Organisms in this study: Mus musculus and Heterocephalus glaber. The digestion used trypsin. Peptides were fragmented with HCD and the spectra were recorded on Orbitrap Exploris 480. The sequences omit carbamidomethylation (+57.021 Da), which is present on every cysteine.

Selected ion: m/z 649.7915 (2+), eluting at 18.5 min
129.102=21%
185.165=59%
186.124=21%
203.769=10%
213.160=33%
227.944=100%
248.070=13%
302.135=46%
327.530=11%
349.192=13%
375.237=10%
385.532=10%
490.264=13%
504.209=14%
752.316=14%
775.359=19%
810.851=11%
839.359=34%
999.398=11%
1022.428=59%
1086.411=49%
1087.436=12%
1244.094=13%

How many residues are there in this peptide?
Length: 11 residues.

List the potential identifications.
1) LVSCSM[+15.9949]DDTVR	secure, 99%

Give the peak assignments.
185.165 [a2], 213.160 [b2], 375.237 [y3], 490.264 [y4], 775.359 [y7-CH4SO], 839.359 [y7], 999.398 [y8], 1022.428 [y9-CH4SO]

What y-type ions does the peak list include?
y3, y4, y7 and y8.

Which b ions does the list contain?
b2.

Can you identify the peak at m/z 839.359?
It is y7 at m/z 839.359: the last 7 residues (SMDDTVR), charge 1+.

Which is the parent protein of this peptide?
WD repeat-containing protein 1 (Wdr1, O88342, Mus musculus), residues 379 to 389; number of other genes with the same peptide: 2.